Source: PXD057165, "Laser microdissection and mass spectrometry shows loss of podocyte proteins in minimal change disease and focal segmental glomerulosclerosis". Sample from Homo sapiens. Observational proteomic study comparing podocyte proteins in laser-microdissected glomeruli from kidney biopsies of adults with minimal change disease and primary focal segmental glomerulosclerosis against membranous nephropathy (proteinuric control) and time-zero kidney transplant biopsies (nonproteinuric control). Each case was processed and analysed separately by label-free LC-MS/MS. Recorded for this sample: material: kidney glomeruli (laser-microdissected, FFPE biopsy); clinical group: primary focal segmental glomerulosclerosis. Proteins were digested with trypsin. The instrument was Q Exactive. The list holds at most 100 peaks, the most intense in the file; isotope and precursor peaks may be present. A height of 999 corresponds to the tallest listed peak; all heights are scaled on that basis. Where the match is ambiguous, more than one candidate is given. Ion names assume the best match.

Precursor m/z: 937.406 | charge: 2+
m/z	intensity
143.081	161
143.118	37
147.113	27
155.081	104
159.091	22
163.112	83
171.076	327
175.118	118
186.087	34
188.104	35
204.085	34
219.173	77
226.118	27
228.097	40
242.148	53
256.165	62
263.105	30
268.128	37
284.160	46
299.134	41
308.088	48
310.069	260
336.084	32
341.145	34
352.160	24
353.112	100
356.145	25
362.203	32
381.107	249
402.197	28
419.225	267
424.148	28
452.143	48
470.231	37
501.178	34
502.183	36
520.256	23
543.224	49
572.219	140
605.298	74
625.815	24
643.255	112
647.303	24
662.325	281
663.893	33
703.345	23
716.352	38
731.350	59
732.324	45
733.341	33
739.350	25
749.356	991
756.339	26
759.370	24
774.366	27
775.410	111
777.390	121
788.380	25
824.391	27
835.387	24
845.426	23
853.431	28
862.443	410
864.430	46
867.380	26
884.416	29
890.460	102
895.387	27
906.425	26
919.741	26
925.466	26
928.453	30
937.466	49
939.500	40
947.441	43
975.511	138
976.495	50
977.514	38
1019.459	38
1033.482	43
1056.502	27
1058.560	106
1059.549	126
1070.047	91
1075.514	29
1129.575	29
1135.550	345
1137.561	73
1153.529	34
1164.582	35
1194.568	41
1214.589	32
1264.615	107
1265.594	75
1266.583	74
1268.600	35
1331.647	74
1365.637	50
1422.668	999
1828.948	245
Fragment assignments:
| m/z | ion |
|---|---|
| 147.113 | y1 +K |
| 362.203 | y3 +NT |
| 419.225 | y4 +G |
| 605.298 | y5 +W |
| 662.325 | y6 +G |
| 749.356 | y7 +S |
| 862.443 | y8 +I |
| 975.511 | y9 +L |
| 1135.550 | y10 +C(+57.02) |
| 1264.615 | y11 +E |
| 1365.637 | y12 +T |
| 1422.668 | y13 +G |
| 310.069 | b3 +SC(+47.98)A |
| 381.107 | b4 +A |
| 452.143 | b5 +A |
| 402.197 | y4-NH3 |
| 731.350 | y7-H2O |
| 732.324 | y7-NH3 |
| 774.366 | y15-NH3²⁺ |
| 353.112 | a4 |
| 424.148 | a5 |
| 143.081 | int. AA |
| 159.091 | immonium W |
What it could be: {"SC(+47.98)AAAGTEC(+57.02)LISGWGNTK": "85%"}
Formula: C75H120N22O30S2
Theoretical neutral mass: 1872.7982 Da
Share of listed intensity explained: 53%
Bonds covered: 14 of 17
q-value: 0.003
From protein: Trypsin (P00761)
Protein positions: 116-133
Precursor neutral mass: 1872.797 Da
Order not shown by the fragments: S1-A3, N16-T17